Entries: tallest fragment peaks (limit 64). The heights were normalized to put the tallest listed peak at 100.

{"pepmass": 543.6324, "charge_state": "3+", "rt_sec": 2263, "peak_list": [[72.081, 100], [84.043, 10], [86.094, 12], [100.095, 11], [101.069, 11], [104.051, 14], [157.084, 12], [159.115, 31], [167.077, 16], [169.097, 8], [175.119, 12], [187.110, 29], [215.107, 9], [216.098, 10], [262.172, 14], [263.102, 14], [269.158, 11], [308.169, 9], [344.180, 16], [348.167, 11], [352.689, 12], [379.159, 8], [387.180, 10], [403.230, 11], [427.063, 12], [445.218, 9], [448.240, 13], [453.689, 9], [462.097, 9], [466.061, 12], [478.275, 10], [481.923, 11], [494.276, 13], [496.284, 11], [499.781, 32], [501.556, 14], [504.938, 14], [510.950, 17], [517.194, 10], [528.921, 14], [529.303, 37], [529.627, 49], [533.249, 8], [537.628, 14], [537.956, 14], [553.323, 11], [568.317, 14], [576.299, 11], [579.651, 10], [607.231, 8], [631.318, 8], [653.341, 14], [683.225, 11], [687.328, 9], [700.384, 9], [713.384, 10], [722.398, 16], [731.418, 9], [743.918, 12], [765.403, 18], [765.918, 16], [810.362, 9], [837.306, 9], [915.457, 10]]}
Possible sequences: {"VSGLHHPK[Carbamyl]DVIVER": "outside chance"}
Measured neutral mass: 1627.875 Da
Fragment ions: 72.08 -> imm V, 499.78 -> y8++, 159.12 -> a2+, 187.11 -> b2+, 765.40 -> y13++, 537.96 -> precursor-NH3+++, 568.32 -> y9++, 537.63 -> precursor-H2O+++, 494.28 -> b5+, 86.09 -> imm L/I, 175.12 -> y1+, 403.23 -> y3+, 713.38 -> y6-NH3+, 308.17 -> internal GLH, 169.10 -> b2-H2O+

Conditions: In terms of species, the sample is from Haloferax mediterranei ATCC 33500. Conditions of this sample: strain: R-4 (ATCC 33500); material: membrane fraction (detergent micelles); genotype: wild type; treatment: anaerobic with 50 mM nitrate (denitrifying); time: 6 days anaerobic incubation; medium: 20% salt water with 0.5% yeast extract; extract: Triton X-100 solubilised membrane proteins; method: reversed-phase peptide LC, positive ESI QTOF, Auto MS/MS. The protein sample was treated with trypsin for digestion. Ion dissociation was performed by CID.